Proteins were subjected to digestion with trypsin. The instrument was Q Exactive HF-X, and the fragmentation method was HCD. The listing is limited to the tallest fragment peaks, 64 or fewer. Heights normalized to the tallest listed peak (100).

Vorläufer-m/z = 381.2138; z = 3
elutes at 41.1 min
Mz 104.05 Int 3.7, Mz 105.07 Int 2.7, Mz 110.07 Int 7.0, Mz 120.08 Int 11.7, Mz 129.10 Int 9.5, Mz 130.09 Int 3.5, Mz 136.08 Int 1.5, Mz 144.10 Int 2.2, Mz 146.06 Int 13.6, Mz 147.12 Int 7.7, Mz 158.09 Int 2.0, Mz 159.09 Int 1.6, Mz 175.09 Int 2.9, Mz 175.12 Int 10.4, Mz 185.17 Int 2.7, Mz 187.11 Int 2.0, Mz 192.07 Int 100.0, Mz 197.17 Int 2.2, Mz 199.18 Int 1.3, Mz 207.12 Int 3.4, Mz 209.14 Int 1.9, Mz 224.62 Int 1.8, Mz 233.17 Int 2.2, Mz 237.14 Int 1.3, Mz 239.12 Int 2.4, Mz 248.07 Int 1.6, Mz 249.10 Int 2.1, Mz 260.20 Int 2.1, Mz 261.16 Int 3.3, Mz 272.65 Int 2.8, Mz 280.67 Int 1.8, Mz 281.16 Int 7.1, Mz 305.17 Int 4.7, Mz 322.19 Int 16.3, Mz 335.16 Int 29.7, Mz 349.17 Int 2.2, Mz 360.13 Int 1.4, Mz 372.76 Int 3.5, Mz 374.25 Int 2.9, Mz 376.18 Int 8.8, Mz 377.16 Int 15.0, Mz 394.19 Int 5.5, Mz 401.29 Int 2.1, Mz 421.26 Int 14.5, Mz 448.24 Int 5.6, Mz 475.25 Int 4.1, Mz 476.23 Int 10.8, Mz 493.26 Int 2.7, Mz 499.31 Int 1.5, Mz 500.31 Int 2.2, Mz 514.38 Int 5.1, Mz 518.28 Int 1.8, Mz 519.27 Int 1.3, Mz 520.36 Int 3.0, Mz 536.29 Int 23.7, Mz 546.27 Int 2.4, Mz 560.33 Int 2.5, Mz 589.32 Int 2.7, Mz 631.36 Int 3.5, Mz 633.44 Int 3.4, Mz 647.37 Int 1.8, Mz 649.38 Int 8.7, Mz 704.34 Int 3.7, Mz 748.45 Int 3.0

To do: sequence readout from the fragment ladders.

Precursor neutral mass is 1140.620 Da (m/z 381.2138, charge state 3+).

The y series is read from the C-terminus and starts from water plus a proton (19.018):
y1 175.12: +156.10 = R
y2 322.19: +147.07 = F
y3 421.26: +99.07 = V
y4 536.29: +115.03 = D
y5 649.38: +113.09 = L/I
y6 748.45: +99.07 = V
Step from the last y ion to MH+: 393.18 = a gap, left open

b-ion series, N-terminus onward, starting at 1.007 (a proton):
b ion 394.19: +393.18 = a gap, left open
b ion 493.26: +99.07 = V

From these steps alone: [gap 393.18]VLDVFR. Each L may be isoleucine.

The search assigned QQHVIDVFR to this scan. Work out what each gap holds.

393.18 = QQH (calculated 393.176)
Its calculated mass is 1140.604 Da, and the precursor gives 1140.620.

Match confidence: 99%
Explained peaks:
175.12 y1
322.19 y2
421.26 y3
536.29 y4
649.38 y5
748.45 y6
394.19 b3
493.26 b4
158.09 y1-17
305.17 y2-17
518.28 y4-18
519.27 y4-17
631.36 y5-18
239.12 b2-18
376.18 b3-18
377.16 b3-17
475.25 b4-18
476.23 b4-17
589.32 b5-17
704.34 b6-17
110.07 H immonium
120.08 F immonium